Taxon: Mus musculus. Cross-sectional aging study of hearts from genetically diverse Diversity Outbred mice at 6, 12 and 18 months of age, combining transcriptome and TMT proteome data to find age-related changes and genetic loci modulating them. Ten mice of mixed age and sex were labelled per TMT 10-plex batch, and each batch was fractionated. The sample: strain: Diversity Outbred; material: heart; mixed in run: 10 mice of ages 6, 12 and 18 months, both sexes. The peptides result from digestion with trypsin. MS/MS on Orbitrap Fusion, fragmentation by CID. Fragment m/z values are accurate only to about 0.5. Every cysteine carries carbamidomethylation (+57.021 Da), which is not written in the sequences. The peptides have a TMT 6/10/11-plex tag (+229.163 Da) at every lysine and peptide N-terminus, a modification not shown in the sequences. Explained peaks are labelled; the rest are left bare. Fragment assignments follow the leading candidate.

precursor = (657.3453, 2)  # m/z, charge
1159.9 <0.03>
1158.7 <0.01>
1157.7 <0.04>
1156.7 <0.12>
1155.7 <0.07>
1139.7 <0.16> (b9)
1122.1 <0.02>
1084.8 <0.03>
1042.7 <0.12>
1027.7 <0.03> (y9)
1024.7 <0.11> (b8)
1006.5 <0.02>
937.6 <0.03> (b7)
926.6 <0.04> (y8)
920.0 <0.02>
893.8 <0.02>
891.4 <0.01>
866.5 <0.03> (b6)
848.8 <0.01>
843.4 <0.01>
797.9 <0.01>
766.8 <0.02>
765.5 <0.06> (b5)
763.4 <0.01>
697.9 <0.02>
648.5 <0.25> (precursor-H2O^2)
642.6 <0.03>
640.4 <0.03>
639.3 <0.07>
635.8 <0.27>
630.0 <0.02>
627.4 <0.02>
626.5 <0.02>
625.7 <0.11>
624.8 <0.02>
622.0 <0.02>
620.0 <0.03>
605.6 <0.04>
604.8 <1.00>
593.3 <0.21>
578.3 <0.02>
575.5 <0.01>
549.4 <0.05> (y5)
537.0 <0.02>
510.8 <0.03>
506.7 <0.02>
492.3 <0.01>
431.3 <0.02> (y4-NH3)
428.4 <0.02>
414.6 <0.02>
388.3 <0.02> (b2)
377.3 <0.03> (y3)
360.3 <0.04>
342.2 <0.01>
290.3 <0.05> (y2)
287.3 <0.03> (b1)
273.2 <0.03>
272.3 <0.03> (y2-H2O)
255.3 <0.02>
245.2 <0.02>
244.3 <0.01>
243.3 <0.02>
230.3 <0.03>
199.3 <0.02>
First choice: GTYTITASN(deam)R - 0.99
Mods: deamidation on N9
Chemical formula: C53[13C]4H93N14[15N]O20
Calculated monoisotopic mass: 1312.6826 Da
Precursor error: -5.0 ppm
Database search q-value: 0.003
Protein: Titin (Ttn, A2ASS6)
Location: 17262-17271
Taxon: Mus musculus